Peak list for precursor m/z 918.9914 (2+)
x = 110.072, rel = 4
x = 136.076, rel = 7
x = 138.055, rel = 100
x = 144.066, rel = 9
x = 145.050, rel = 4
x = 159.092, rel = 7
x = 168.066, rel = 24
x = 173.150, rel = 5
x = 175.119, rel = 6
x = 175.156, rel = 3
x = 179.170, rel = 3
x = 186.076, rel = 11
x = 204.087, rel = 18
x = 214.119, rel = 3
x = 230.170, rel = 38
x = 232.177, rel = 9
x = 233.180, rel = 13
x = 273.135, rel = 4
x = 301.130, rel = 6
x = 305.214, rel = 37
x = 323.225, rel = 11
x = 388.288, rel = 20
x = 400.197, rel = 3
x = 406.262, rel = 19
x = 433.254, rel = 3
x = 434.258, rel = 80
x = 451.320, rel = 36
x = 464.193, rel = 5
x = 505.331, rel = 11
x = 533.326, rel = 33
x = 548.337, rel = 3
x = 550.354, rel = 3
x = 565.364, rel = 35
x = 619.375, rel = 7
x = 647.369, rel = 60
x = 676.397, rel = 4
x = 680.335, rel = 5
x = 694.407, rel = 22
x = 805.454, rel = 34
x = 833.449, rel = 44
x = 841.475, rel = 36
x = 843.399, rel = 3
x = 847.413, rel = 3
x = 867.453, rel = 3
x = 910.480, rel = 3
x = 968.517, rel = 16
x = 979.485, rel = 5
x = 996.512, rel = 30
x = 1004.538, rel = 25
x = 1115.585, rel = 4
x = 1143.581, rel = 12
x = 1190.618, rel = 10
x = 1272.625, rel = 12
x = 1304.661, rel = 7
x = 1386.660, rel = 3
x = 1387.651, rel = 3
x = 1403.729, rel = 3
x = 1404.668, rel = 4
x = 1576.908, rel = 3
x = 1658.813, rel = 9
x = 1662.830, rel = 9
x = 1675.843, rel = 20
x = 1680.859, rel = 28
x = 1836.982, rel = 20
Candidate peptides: {"[+304.2071]-EVNWYFENK[+304.2071]": "almost certain"}
Formula: C74[13C]14H127N15[15N]4O23 | Error: -1.1 ppm | Bonds covered: 8 of 8 | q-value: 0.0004
Peak assignments:
x = 110.072, rel = 4, ion = n/a
x = 136.076, rel = 7, ion = imm. Y
x = 138.055, rel = 100, ion = n/a
x = 144.066, rel = 9, ion = n/a
x = 145.050, rel = 4, ion = n/a
x = 159.092, rel = 7, ion = imm. W
x = 168.066, rel = 24, ion = n/a
x = 173.150, rel = 5, ion = n/a
x = 175.119, rel = 6, ion = n/a
x = 175.156, rel = 3, ion = n/a
x = 179.170, rel = 3, ion = n/a
x = 186.076, rel = 11, ion = n/a
x = 204.087, rel = 18, ion = n/a
x = 214.119, rel = 3, ion = internal-VN
x = 230.170, rel = 38, ion = n/a
x = 232.177, rel = 9, ion = n/a
x = 233.180, rel = 13, ion = n/a
x = 273.135, rel = 4, ion = internal-NW-CO
x = 301.130, rel = 6, ion = internal-NW
x = 305.214, rel = 37, ion = whole tag
x = 323.225, rel = 11, ion = n/a
x = 388.288, rel = 20, ion = n/a
x = 400.197, rel = 3, ion = internal-VNW
x = 406.262, rel = 19, ion = a1
x = 433.254, rel = 3, ion = n/a
x = 434.258, rel = 80, ion = b1
x = 451.320, rel = 36, ion = y1
x = 464.193, rel = 5, ion = internal-NWY
x = 505.331, rel = 11, ion = a2
x = 533.326, rel = 33, ion = b2
x = 548.337, rel = 3, ion = y2-NH3
x = 550.354, rel = 3, ion = n/a
x = 565.364, rel = 35, ion = y2
x = 619.375, rel = 7, ion = a3
x = 647.369, rel = 60, ion = b3
x = 676.397, rel = 4, ion = y3-H2O
x = 680.335, rel = 5, ion = n/a
x = 694.407, rel = 22, ion = y3
x = 805.454, rel = 34, ion = a4
x = 833.449, rel = 44, ion = b4
x = 841.475, rel = 36, ion = y4
x = 843.399, rel = 3, ion = n/a
x = 847.413, rel = 3, ion = n/a
x = 867.453, rel = 3, ion = n/a
x = 910.480, rel = 3, ion = precursor-NH3++
x = 968.517, rel = 16, ion = a5
x = 979.485, rel = 5, ion = b5-NH3
x = 996.512, rel = 30, ion = b5
x = 1004.538, rel = 25, ion = y5
x = 1115.585, rel = 4, ion = a6
x = 1143.581, rel = 12, ion = b6
x = 1190.618, rel = 10, ion = y6
x = 1272.625, rel = 12, ion = b7
x = 1304.661, rel = 7, ion = y7
x = 1386.660, rel = 3, ion = b8
x = 1387.651, rel = 3, ion = n/a
x = 1403.729, rel = 3, ion = y8
x = 1404.668, rel = 4, ion = n/a
x = 1576.908, rel = 3, ion = n/a
x = 1658.813, rel = 9, ion = n/a
x = 1662.830, rel = 9, ion = n/a
x = 1675.843, rel = 20, ion = n/a
x = 1680.859, rel = 28, ion = n/a
x = 1836.982, rel = 20, ion = precursor

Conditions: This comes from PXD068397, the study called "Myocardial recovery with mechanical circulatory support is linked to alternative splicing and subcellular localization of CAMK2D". The origin of the sample is Homo sapiens. Protease for the digest: trypsin. Data were collected on Q Exactive HF-X. Processing: isotope clusters collapsed and converted to charge 1; other peaks left as measured.